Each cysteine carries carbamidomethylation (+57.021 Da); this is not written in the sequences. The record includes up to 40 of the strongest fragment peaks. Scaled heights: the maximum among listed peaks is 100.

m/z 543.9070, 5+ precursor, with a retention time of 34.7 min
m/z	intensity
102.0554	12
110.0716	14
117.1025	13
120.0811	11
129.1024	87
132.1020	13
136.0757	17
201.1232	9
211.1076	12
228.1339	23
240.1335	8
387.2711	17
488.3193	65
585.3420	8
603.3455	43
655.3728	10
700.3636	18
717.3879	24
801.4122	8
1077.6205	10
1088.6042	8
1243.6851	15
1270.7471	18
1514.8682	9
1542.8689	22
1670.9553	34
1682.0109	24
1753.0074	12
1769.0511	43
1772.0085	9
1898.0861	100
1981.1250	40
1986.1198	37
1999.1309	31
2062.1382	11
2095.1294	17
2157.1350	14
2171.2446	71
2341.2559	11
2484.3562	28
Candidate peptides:
#1 VQKTTTRKIVDGRVVSETNDTRVL | 0.90
Modifications: none
Chemical formula: C114H203N37O39
Bond coverage: 10 of 23
Source protein: Keratin, type I cytoskeletal 18 (Krt18, P05784)
Order not fixed by the main ion series: V1-Q2, K3-D11, G12-V15, R22-V23
Fragment annotation:
mz,ion
132.1020,y1
387.2711,y3
488.3193,y4
603.3455,y5
717.3879,y6
228.1339,b2
1270.7471,b11
1682.0109,b15
1769.0511,b16
1898.0861,b17
1999.1309,b18
700.3636,y6-17
801.4122,y7-17
211.1076,b2-17
1981.1250,b18-18
102.0554,imm. E

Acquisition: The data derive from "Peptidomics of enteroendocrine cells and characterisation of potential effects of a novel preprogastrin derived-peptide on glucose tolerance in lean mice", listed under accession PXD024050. Material from Mus musculus was analysed. Prep note: protease digestion skipped. What were the spectra measured on? Q Exactive.